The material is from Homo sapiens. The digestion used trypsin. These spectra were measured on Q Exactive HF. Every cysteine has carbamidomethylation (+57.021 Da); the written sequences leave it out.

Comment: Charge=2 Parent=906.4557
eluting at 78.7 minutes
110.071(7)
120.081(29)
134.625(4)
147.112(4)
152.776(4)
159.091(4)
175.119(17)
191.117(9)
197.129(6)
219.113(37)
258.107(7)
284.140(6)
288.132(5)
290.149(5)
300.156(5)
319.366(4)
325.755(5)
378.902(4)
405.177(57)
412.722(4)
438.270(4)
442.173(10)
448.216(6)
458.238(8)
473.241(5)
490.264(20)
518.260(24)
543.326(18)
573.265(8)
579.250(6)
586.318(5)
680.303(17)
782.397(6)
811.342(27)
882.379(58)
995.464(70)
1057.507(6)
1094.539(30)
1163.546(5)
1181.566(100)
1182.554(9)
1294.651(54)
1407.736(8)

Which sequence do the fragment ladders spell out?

From precursor m/z 906.4557 and charge 2+, the neutral mass comes to 1810.897 Da.

y ladder (C-terminus first), start = water + proton (19.018):
y1 175.119: +156.101 = R
y? 448.216: +273.097 = a gap that fits C(+57.02) + L/I, or S + W (order open)
y? 579.250: +131.034 = M
y? 680.303: +101.053 = T
y? 811.342: +131.039 = M
y? 882.379: +71.037 = A
y? 995.464: +113.085 = L/I
y? 1094.539: +99.075 = V
y? 1181.566: +87.027 = S
y? 1294.651: +113.085 = L/I
y? 1407.736: +113.085 = L/I
The whole peptide (MH+) lies 404.17 above the last y ion, matching a stretch that the mass alone does not identify

b series, N-terminal residue first, counted from a proton (1.007):
b2 219.113: +218.106 = a gap that fits A + F (order open)
b3 290.149: +71.036 = A
b4 405.177: +115.028 = D
b5 518.260: +113.083 = L/I

So far the sequence reads [218.106]ADLLSVLAMTM[273.097]R, with masses in place of the unread parts. Any L could be I.

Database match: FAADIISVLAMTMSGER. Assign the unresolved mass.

218.106 Da is FA, whose residues add up to 218.106.
273.097 Da is SGE, whose residues add up to 273.096.
Calculated mass 1810.896 Da; observed 1810.897 Da.

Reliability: 99%
Peak assignments:
Imm-F	120.081
y1	175.119
a2	191.117
b2	219.113
int AAD	258.107
b3	290.149
int ADI	300.156
b4	405.177
y4	448.216
a5	490.264
b5	518.260
y5	579.250
y6	680.303
y7	811.342
y8	882.379
y9	995.464
y10	1094.539
y11-H2O	1163.546
y11	1181.566
y12	1294.651
y13	1407.736